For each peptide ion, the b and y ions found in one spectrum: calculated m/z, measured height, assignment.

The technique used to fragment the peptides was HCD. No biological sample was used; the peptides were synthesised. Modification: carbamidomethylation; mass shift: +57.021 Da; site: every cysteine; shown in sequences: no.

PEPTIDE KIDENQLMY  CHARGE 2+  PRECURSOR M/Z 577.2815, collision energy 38
182.081 100 y1
242.186 9 b2
300.653 21 b5++
313.122 27 y2
357.213 21 b3
364.682 6 b6++
486.256 21 b4
728.357 63 b6
841.441 22 b7
972.482 2 b8

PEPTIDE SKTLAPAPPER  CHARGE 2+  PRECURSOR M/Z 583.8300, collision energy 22
175.119 4 y1
216.134 18 b2
317.182 5 b3
430.266 9 b4
498.267 6 y4
501.303 51 b5
666.357 100 y6
669.393 5 b7
737.394 19 y7
850.478 9 y8
951.526 21 y9
992.541 3 b10

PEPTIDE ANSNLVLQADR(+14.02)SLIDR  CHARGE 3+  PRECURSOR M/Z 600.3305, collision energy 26
175.119 5 y1
186.087 18 b2
273.119 5 b3
387.162 2 b4
387.235 3 y6++
403.230 1 y3
444.749 2 y7++
480.267 7 y8++
500.246 6 b5
544.296 16 y9++
599.315 2 b6
600.838 92 y10++
650.373 100 y11++
706.915 38 y12++
755.423 3 b14++
763.936 34 y13++
807.452 94 y14++
812.936 2 b15++
864.474 6 y15++

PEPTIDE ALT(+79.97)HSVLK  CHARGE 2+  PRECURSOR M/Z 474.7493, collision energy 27
147.113 100 y1
185.128 30 b2
260.197 45 y2
292.182 8 y5++
359.265 9 y3
366.142 10 b3
382.689 15 y6++
401.697 1 b7++
439.231 20 y7++
446.297 36 y4
503.201 6 b4
583.356 44 y5
590.233 11 b5
689.302 26 b6
764.370 22 y6
802.386 37 b7
877.454 2 y7

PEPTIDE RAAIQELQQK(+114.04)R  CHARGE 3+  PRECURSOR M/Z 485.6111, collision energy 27
175.119 8 y1
270.666 15 b5++
273.161 1 y3++
299.183 12 b3
335.188 18 b6++
337.191 4 y4++
391.730 4 b7++
393.733 11 y5++
412.267 46 b4
417.257 15 y2
455.759 1 b8++
540.325 37 b5
545.315 53 y3
640.857 1 b10++
669.368 100 b6
673.374 89 y4
782.452 22 b7
786.458 22 y5
910.510 5 b8
915.501 15 y6

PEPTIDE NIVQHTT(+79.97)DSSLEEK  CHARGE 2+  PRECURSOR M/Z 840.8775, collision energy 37
147.113 31 y1
228.134 100 b2
276.155 29 y2
327.203 31 b3
405.198 15 y3
518.282 11 y4
592.320 17 b5
605.314 8 y5
613.750 9 y10++
692.346 25 y6
807.373 19 y7

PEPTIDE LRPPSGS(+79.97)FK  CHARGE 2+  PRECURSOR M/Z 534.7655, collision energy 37
147.113 99 y1
270.192 100 b2
276.169 5 b5++
294.181 22 y2
367.245 6 b3
551.330 26 b5
608.352 20 b6
799.339 4 y7